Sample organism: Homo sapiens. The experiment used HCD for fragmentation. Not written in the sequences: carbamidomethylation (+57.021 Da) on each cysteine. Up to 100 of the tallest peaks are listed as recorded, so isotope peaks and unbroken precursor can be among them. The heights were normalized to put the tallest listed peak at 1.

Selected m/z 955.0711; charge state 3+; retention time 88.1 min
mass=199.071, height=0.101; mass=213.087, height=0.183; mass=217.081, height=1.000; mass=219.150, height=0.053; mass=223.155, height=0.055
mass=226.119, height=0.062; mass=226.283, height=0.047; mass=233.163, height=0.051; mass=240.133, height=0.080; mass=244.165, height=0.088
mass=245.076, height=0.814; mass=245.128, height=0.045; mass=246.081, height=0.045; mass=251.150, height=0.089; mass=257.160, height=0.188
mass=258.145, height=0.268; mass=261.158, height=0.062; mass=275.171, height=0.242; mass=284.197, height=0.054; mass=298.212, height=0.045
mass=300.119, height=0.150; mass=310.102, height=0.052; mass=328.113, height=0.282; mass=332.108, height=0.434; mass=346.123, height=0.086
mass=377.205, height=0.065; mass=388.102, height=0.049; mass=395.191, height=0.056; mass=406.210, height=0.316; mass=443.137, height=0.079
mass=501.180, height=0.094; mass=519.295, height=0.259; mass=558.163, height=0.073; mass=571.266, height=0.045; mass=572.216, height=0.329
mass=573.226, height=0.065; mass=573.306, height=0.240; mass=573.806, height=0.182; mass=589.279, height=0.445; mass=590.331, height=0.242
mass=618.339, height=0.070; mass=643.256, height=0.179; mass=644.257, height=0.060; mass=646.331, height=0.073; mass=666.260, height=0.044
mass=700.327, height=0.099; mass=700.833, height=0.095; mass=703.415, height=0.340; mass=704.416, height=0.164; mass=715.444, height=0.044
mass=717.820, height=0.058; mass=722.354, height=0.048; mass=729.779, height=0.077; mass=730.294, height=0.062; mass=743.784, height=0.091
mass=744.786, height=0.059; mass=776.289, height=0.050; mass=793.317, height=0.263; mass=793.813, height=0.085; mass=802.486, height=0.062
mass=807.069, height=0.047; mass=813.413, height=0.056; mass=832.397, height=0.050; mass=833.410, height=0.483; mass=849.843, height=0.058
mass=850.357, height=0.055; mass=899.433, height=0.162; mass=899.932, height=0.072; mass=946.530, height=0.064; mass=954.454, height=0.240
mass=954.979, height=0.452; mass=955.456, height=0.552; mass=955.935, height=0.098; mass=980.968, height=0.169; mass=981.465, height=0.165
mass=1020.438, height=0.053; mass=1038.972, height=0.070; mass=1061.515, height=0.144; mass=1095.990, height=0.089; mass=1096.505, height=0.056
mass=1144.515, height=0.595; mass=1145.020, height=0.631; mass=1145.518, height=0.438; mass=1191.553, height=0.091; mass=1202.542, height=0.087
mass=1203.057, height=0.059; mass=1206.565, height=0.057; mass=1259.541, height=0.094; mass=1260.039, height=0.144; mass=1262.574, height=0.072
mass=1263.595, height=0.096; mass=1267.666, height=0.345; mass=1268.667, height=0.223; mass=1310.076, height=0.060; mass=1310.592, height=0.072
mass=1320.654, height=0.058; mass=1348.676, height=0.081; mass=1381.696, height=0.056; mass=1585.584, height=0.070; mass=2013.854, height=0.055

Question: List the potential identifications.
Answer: DETDDPDDYGDRESGCSFVLALMQK, 99%

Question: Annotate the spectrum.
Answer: 213.087 int(DP), 217.081 a2+, 245.076 b2+, 246.081 b2+ iso1, 257.160 y2-H2O+, 258.145 y2-NH3+, 275.171 y2+, 284.197 int(VLA), 298.212 int(LAL), 328.113 b3-H2O+, 332.108 int(TDD), 346.123 b3+, 406.210 y3+, 443.137 b4-H2O+, 519.295 y4+, 558.163 b5-H2O+, 573.306 y5-NH3+, 590.331 y5+, 703.415 y6+, 704.416 y6+ iso1, 802.486 y7+, 813.413 y14++, 899.433 y16++, 899.932 y16++ iso1, 980.968 y17++, 981.465 y17++ iso1, 1095.990 y19++, 1144.515 y20++, 1145.020 y20++ iso1, 1145.518 y20++ iso2, 1259.541 y22++, 1260.039 y22++ iso1, 1310.076 y23++